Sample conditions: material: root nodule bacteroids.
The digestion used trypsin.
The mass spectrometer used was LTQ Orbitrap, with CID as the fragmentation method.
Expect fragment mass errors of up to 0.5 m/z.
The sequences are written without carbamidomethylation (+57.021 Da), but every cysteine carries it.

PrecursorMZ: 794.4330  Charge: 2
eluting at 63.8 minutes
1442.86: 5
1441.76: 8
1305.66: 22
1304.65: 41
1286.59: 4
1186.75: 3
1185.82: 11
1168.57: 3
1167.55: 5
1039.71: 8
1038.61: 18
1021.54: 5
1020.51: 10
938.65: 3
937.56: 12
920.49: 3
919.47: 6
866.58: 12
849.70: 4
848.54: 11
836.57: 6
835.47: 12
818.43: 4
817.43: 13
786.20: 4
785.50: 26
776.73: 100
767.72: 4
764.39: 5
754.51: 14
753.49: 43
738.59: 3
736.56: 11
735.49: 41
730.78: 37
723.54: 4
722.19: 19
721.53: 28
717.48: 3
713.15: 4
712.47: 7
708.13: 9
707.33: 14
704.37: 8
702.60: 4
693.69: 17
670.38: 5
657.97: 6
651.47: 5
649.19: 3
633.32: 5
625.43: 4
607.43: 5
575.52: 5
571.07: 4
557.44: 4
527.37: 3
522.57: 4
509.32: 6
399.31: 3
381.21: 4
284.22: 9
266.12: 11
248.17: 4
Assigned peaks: y2+ +HK 284.22, y3+ +D 399.31, y4+ +K 527.37, y6+ +PE 753.49, y7+ +L 866.58, y8+ +A 937.56, y9+ +T 1038.61, y10+ +F 1185.82, y12++ +AF 702.60, b6+ 651.47, b7+ +A 722.19, b8+ +L 835.47, b12+ 1304.65, b13+ +H 1441.76, b13++ 721.53, y2-H2O+ 266.12, y3-H2O+ 381.21, y4-H2O+ 509.32, y6-H2O+ 735.49, y7-H2O+ 848.54, y8-H2O+ 919.47, y9-H2O+ 1020.51, y10-H2O+ 1167.55, y12-H2O++ 693.69, b6-H2O+ 633.32, b7-H2O+ 704.37, b8-H2O+ 817.43, b12-H2O+ 1286.59, prec-H2O++ 785.50, y6-H2O+ isotope 736.56, y6+ isotope 754.51, b8-H2O+ isotope 818.43, b8+ isotope 836.57, y7-H2O+ isotope 849.70, y8+ isotope 938.65, y9+ isotope 1039.71, y10+ isotope 1186.75, b12+ isotope 1305.66, b13+ isotope 1442.86
Leading candidate: LAAFFTALPEKDHK 0.99
Modified residues: none; Elemental formula: C75H114N18O20; Bond coverage: 10 of 13; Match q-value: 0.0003; Neutral mass: 1586.851 Da; Order not fixed by the main ion series: L1-A2, A3-F4, P9-E10